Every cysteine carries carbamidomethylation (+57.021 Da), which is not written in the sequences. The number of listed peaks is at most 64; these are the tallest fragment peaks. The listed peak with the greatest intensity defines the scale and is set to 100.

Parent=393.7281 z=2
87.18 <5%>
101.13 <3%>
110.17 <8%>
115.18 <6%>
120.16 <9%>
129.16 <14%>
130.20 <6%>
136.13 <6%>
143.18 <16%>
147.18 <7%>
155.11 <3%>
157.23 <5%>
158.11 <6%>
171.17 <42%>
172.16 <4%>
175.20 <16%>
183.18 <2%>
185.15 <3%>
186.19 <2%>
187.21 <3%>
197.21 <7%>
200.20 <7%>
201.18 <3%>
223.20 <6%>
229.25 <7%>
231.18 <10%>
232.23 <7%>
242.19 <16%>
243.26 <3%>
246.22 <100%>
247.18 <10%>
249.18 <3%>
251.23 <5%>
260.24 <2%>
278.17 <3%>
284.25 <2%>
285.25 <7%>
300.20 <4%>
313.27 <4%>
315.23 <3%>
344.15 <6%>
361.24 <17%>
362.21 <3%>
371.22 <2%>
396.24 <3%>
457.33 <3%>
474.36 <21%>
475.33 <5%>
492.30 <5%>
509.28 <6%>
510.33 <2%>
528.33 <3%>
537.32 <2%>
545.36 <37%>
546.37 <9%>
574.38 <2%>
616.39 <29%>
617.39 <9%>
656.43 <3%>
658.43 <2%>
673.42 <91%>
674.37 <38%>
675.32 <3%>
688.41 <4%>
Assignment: LGAAIDAR [99%]
Mods: none
Error: +2.7 ppm
Matched intensity: 70%
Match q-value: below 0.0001
Taxon: Nitrosopumilus maritimus
Assigned peaks:
a2 143.18
y1-NH3 158.11
b2 171.17
y1 175.20
b3 242.19
y2 246.22
a4 285.25
b4 313.27
y3 361.24
y3 isotope 362.21
y4-NH3 457.33
y4 474.36
y4 isotope 475.33
y5-NH3 528.33
y5 545.36
y5 isotope 546.37
y6 616.39
y6 isotope 617.39
y7-NH3 656.43
y7 673.42
y7 isotope 674.37

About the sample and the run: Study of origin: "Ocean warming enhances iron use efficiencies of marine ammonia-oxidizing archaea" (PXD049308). The sample comes from Nitrosopumilus maritimus SCM1. Sample conditions: strain: SCM1; material: whole cells; medium: trace metal clean medium with 1 mM ammonia. Cleavage enzyme: trypsin. Acquisition instrument: Orbitrap Fusion. MS2 resolution: low (0.5 m/z tolerance).